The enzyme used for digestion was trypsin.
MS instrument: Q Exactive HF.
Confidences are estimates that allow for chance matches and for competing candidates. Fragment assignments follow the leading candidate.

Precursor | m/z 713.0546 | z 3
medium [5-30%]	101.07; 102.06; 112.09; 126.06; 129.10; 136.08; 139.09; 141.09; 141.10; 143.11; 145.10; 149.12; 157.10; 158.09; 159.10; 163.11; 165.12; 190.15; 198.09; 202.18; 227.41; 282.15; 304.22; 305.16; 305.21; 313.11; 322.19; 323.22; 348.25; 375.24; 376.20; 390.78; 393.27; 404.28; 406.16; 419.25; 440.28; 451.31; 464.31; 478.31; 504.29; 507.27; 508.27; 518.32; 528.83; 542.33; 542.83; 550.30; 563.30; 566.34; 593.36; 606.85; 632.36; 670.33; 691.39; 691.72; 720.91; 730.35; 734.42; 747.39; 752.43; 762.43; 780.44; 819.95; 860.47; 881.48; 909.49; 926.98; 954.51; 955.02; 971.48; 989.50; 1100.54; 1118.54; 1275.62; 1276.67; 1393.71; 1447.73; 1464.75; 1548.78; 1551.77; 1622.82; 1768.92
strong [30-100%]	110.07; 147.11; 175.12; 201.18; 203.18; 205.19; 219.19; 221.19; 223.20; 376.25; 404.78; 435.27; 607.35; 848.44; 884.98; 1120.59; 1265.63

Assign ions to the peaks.
y3 (435.27) | y1 (175.12) | b1 (376.25) | b5^2+ (607.35) | b2^2+ (404.78) | y8-CH4SO (989.50) | tag ion (305.21) | prec-CH4SO^3+ (691.72) | b4^2+ (542.83) | b7^2+ (720.91) | y4 (550.30) | imm E (102.06) | y9-CH4SO (1118.54) | b3^2+ (478.31) | y1-NH3 (158.09) | y2-NH3 (305.16) | y2 (322.19) | a1 (348.25) | imm R-NH3 (112.09)

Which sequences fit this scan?
(+304.21)-AK(+304.21)FEELNM(+15.99)DLFR (almost certain)

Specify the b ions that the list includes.
b1, b2, b3, b4, b5 and b7.